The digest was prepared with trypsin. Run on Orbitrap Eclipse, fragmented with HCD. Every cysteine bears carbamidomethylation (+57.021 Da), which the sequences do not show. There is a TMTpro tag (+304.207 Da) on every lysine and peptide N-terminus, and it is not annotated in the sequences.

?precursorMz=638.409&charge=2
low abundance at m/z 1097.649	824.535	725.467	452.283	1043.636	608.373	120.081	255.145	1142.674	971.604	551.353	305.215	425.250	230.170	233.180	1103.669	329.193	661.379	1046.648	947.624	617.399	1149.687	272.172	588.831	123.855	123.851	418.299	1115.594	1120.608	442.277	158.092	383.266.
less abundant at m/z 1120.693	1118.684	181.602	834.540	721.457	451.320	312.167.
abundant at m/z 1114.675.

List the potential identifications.
FVGLLIGPR, probability 0.99

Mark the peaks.
b5+ = 834.540, b4+ = 721.457, y3-NH3+ = 312.167, y8+ = 824.535, y7+ = 725.467, b1+ = 452.283, b3+ = 608.373, imm(F) = 120.081, y2-NH3+ = 255.145, b2+ = 551.353, tag ion = 305.215, y4-NH3+ = 425.250, y3+ = 329.193, b6+ = 947.624, y2+ = 272.172, y4+ = 442.277, y1-NH3+ = 158.092, int(VGLL) = 383.266

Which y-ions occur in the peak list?
y2, y3, y4, y7 and y8.

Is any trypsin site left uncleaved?
No.